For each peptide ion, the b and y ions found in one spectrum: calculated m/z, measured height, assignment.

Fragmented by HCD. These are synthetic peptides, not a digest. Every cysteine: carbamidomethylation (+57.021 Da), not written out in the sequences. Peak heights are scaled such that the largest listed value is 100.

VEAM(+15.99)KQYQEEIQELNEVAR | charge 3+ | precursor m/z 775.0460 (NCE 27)
[
175.12 <9.0> <y1>
229.12 <34.0> <b2>
246.16 <18.0> <y2>
300.16 <9.0> <b3>
345.22 <12.0> <y3>
351.20 <1.0> <y6++>
433.71 <1.0> <b7++>
447.19 <10.0> <b4>
474.27 <14.0> <y4>
479.75 <9.0> <y8++>
497.74 <10.0> <b8++>
536.29 <5.0> <y9++>
562.26 <21.0> <b9++>
575.29 <6.0> <b5>
588.31 <53.0> <y5>
626.78 <66.0> <b10++>
665.34 <1.0> <y11++>
683.32 <13.0> <b11++>
701.39 <55.0> <y6>
703.34 <9.0> <b6>
747.35 <8.0> <b12++>
811.87 <14.0> <b13++>
830.44 <81.0> <y7>
866.41 <14.0> <b7>
868.41 <4.0> <b14++>
925.44 <2.0> <b15++>
938.97 <6.0> <y15++>
958.50 <100.0> <y8>
989.96 <4.0> <b16++>
994.47 <12.0> <b8>
1012.49 <6.0> <y16++>
1039.49 <10.0> <b17++>
1048.01 <21.0> <y17++>
1071.58 <27.0> <y9>
1112.53 <4.0> <y18++>
1123.51 <7.0> <b9>
1200.62 <12.0> <y10>
1252.55 <22.0> <b10>
1329.66 <9.0> <y11>
1365.64 <12.0> <b11>
1493.69 <1.0> <b12>
]

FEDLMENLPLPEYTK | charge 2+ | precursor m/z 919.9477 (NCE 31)
[
147.11 <4.0> <y1>
248.16 <9.0> <y2>
277.12 <20.0> <b2>
392.15 <62.0> <b3>
411.22 <16.0> <y3>
505.23 <9.0> <b4>
540.27 <4.0> <y4>
636.27 <3.0> <b5>
637.32 <100.0> <y5>
750.40 <5.0> <y6>
765.31 <3.0> <b6>
847.46 <65.0> <y7>
879.36 <2.0> <b7>
960.54 <12.0> <y8>
992.44 <5.0> <b8>
1074.58 <11.0> <y9>
1203.63 <16.0> <y10>
1334.67 <13.0> <y11>
1447.75 <2.0> <y12>
1562.78 <3.0> <y13>
]

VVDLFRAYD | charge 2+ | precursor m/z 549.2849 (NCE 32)
[
199.14 <15.0> <b2>
297.11 <1.0> <y2>
314.17 <10.0> <b3>
524.25 <5.0> <y4>
671.31 <17.0> <y5>
730.42 <2.0> <b6>
784.40 <23.0> <y6>
801.46 <3.0> <b7>
899.43 <100.0> <y7>
998.49 <14.0> <y8>
]

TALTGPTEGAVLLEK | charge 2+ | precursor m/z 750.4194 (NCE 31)
[
147.11 <8.0> <y1>
173.09 <88.0> <b2>
276.16 <15.0> <y2>
286.18 <38.0> <b3>
387.22 <21.0> <b4>
389.24 <15.0> <y3>
444.25 <7.0> <b5>
502.32 <31.0> <y4>
528.80 <48.0> <y10++>
557.31 <17.0> <y11++>
601.39 <15.0> <y5>
607.83 <8.0> <y12++>
664.38 <4.0> <y13++>
672.43 <9.0> <y6>
729.45 <48.0> <y7>
858.49 <21.0> <y8>
899.45 <1.0> <b10>
959.54 <17.0> <y9>
998.52 <2.0> <b11>
1056.59 <79.0> <y10>
1113.61 <100.0> <y11>
1214.66 <63.0> <y12>
1327.75 <9.0> <y13>
]

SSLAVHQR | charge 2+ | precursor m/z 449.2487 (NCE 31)
[
175.07 <17.0> <b2>
175.12 <16.0> <y1>
288.16 <19.0> <b3>
303.18 <16.0> <y2>
305.67 <23.0> <y5++>
359.19 <13.0> <b4>
362.22 <25.0> <y6++>
405.73 <9.0> <y7++>
440.24 <65.0> <y3>
539.30 <61.0> <y4>
595.32 <1.0> <b6>
610.34 <100.0> <y5>
723.43 <32.0> <y6>
810.46 <3.0> <y7>
]

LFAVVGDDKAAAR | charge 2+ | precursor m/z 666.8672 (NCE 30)
[
175.12 <14.0> <y1>
261.16 <52.0> <b2>
317.19 <4.0> <y3>
332.20 <89.0> <b3>
388.23 <4.0> <y4>
402.20 <10.0> <y8++>
431.27 <29.0> <b4>
451.74 <26.0> <y9++>
501.27 <27.0> <y10++>
516.33 <16.0> <y5>
530.33 <3.0> <b5>
536.79 <56.0> <y11++>
610.33 <29.0> <y12++>
631.35 <21.0> <y6>
746.38 <9.0> <y7>
803.40 <98.0> <y8>
817.41 <3.0> <b8>
902.47 <100.0> <y9>
1001.54 <28.0> <y10>
1072.57 <37.0> <y11>
]

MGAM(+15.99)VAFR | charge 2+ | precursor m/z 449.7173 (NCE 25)
[
175.12 <8.0> <y1>
189.07 <27.0> <b2>
260.11 <23.0> <b3>
320.17 <15.0> <y5++>
322.19 <12.0> <y2>
355.69 <19.0> <y6++>
384.20 <11.0> <y7++>
393.22 <37.0> <y3>
407.14 <15.0> <b4>
492.29 <50.0> <y4>
506.21 <4.0> <b5>
577.25 <2.0> <b6>
639.33 <30.0> <y5>
710.37 <22.0> <y6>
767.39 <100.0> <y7>
]

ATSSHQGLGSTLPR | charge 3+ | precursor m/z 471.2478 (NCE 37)
[
173.09 <24.0> <b2>
175.12 <21.0> <y1>
272.17 <64.0> <y2>
335.15 <1.0> <b7++>
385.26 <27.0> <y3>
484.22 <3.0> <b5>
486.30 <35.0> <y4>
514.24 <1.0> <b11++>
533.29 <16.0> <y10++>
573.34 <26.0> <y5>
576.81 <4.0> <y11++>
620.33 <5.0> <y12++>
630.36 <100.0> <y6>
669.30 <10.0> <b7>
670.85 <4.0> <y13++>
743.44 <14.0> <y7>
800.46 <84.0> <y8>
839.40 <1.0> <b9>
928.52 <58.0> <y9>
1065.58 <4.0> <y10>
]

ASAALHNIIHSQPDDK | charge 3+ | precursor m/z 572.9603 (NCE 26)
[
147.11 <15.0> <y1>
159.08 <13.0> <b2>
230.11 <11.0> <b3>
262.14 <77.0> <y2>
301.15 <19.0> <b4>
413.69 <22.0> <y7++>
414.23 <6.0> <b5>
470.23 <2.0> <y8++>
474.22 <18.0> <y4>
514.79 <19.0> <b10++>
551.29 <8.0> <b6>
558.30 <8.0> <b11++>
583.79 <15.0> <y10++>
622.33 <19.0> <b12++>
652.32 <69.0> <y11++>
665.34 <5.0> <b7>
689.31 <26.0> <y6>
708.87 <40.0> <y12++>
728.37 <100.0> <b14++>
744.38 <40.0> <y13++>
778.42 <15.0> <b8>
779.90 <46.0> <y14++>
785.88 <25.0> <b15++>
823.42 <17.0> <y15++>
826.37 <23.0> <y7>
891.50 <18.0> <b9>
939.45 <4.0> <y8>
1052.54 <2.0> <y9>
1166.58 <5.0> <y10>
]

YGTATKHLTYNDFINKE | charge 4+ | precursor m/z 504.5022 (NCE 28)
[
148.06 <30.0> <y1>
221.09 <6.0> <b2>
252.14 <6.0> <y4++>
276.16 <20.0> <y2>
322.14 <3.0> <b3>
325.68 <5.0> <y5++>
390.20 <50.0> <y3>
436.73 <2.0> <b8++>
455.89 <12.0> <b12+++>
487.26 <8.0> <b9++>
503.28 <64.0> <y4>
568.79 <5.0> <b10++>
625.81 <13.0> <b11++>
650.35 <12.0> <y5>
683.33 <100.0> <b12++>
756.86 <9.0> <b13++>
765.38 <3.0> <y6>
872.46 <4.0> <b8>
973.51 <3.0> <b9>
]

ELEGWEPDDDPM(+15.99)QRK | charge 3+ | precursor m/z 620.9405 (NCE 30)
[
216.14 <2.0> <y3++>
243.13 <14.0> <b2>
338.18 <15.0> <y5++>
395.70 <4.0> <y6++>
431.27 <1.0> <y3>
453.21 <8.0> <y7++>
510.72 <5.0> <y8++>
559.25 <100.0> <y9++>
615.28 <19.0> <b5>
623.77 <23.0> <y10++>
675.36 <32.0> <y5>
716.81 <8.0> <y11++>
745.32 <40.0> <y12++>
790.39 <6.0> <y6>
809.84 <25.0> <y13++>
905.41 <4.0> <y7>
1020.44 <1.0> <y8>
1117.49 <24.0> <y9>
]

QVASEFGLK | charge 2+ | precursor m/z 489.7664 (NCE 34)
[
147.11 <32.0> <y1>
228.13 <8.0> <b2>
260.20 <13.0> <y2>
299.17 <1.0> <b3>
317.22 <31.0> <y3>
340.68 <2.0> <y6++>
464.29 <48.0> <y4>
593.33 <24.0> <y5>
680.36 <62.0> <y6>
751.40 <100.0> <y7>
832.42 <2.0> <b8>
850.47 <7.0> <y8>
]

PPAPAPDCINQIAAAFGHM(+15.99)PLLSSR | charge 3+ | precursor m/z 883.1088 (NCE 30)
[
175.12 <16.7> <y1>
195.11 <16.7> <b2>
266.15 <37.5> <b3>
349.18 <20.8> <y3>
434.24 <41.7> <b5>
462.27 <12.5> <y4>
478.75 <16.7> <y8++>
507.26 <16.7> <y9++>
580.80 <12.5> <y10++>
616.32 <12.5> <y11++>
646.32 <20.8> <b7>
651.83 <12.5> <y12++>
672.40 <100.0> <y6>
687.35 <20.8> <y13++>
743.90 <4.2> <y14++>
806.35 <37.5> <b8>
819.44 <25.0> <y7>
864.95 <4.2> <y16++>
914.94 <25.0> <b18++>
919.43 <50.0> <b9>
956.50 <25.0> <y8>
988.46 <25.0> <b19++>
1013.52 <37.5> <y9>
1033.48 <29.2> <b10>
1107.54 <20.8> <y20++>
1160.59 <33.4> <y10>
1161.54 <62.5> <b11>
1191.59 <20.8> <y22++>
1231.63 <25.0> <y11>
1302.66 <20.8> <y12>
1373.70 <25.0> <y13>
]

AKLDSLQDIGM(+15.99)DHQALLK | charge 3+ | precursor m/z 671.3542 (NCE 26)
[
147.11 <7.9> <y1>
200.14 <13.5> <b2>
260.20 <3.4> <y2>
313.22 <4.5> <b3>
355.22 <2.2> <y6++>
373.28 <1.1> <y3>
428.25 <4.5> <b4>
514.76 <3.4> <y9++>
571.31 <9.0> <y10++>
628.82 <3.4> <y11++>
692.85 <5.6> <y12++>
709.44 <1.1> <y6>
720.84 <2.2> <b13++>
749.39 <4.5> <y13++>
792.91 <9.0> <y14++>
820.39 <2.2> <b15++>
824.46 <2.2> <y7>
850.42 <16.9> <y15++>
871.45 <7.9> <b8>
876.93 <4.5> <b16++>
906.96 <100.0> <y16++>
933.47 <3.4> <b17++>
984.54 <2.2> <b9>
1028.52 <5.6> <y9>
]